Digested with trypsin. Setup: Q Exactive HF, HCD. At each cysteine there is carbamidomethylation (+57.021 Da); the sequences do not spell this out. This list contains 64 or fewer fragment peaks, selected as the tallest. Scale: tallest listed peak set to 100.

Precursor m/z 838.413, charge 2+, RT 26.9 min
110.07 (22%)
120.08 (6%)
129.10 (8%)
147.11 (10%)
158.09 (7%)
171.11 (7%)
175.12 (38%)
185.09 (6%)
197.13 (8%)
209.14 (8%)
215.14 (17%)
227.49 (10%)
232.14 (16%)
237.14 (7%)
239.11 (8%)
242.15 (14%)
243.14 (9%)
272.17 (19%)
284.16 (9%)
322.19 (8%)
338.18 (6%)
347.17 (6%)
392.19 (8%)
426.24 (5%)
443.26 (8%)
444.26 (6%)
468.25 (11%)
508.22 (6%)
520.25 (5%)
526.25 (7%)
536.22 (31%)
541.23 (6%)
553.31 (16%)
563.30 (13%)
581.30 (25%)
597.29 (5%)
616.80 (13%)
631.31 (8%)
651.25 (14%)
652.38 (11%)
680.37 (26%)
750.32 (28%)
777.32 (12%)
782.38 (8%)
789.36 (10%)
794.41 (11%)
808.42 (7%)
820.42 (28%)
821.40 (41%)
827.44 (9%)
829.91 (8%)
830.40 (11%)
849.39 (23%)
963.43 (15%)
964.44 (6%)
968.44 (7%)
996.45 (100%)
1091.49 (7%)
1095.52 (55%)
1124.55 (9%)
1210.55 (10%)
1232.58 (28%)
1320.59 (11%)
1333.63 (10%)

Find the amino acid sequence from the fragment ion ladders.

Precursor at m/z 838.413 and 2+, hence neutral mass 1674.811 Da.

The y ladder begins at 19.018 (water plus a proton) and is read from the C-terminus:
y1 175.12: +156.10 = R
y(n) 536.22: +361.10 = a gap (residues unknown)
y(n) 651.25: +115.03 = D
y(n) 750.32: +99.07 = V
y(n) 849.39: +99.07 = V
y(n) 996.45: +147.06 = F
y(n) 1095.52: +99.07 = V
y(n) 1232.58: +137.06 = H
y(n) 1333.63: +101.05 = T
Delta (MH+ - last y): 342.19 = tentatively R + W, order unknown

b ladder as read from the N-terminus, with a proton (1.007) as the base:
b2 171.11: +170.10 = tentatively A + V, or G + L/I, order unknown
b3 242.15: +71.04 = A
b(n) 581.30: +339.15 = a gap (residues unknown)
b(n) 680.37: +99.07 = V
b(n) 827.44: +147.07 = F

From b 242.15, y 1333.63 and the neutral mass: 101.05 = T

So far the sequence reads <170.10>ATTHVFVVD<361.10>R, with masses in place of the unread parts.

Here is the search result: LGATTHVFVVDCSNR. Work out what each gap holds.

The gap of 170.10 is LG, calculated 170.106.
The gap of 361.10 is C(cam)SN, calculated 361.106.
Whole peptide: calculated 1674.815 Da, measured 1674.811.

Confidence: 0.99
Fragment assignments: 110.07 H immonium, 120.08 F immonium, 158.09 y1-NH3, 171.11 b2, 175.12 y1, 209.14 internal HV-CO, 237.14 internal HV, 239.11 internal TH, 242.15 b3, 338.18 internal THV, 426.24 b5-H2O, 536.22 y4, 553.31 a6, 563.30 b6-H2O, 581.30 b6, 616.80 y10^2, 651.25 y5, 680.37 b7, 750.32 y6, 827.44 b8, 829.91 parent-NH3^2, 849.39 y7, 996.45 y8, 1095.52 y9, 1232.58 y10, 1333.63 y11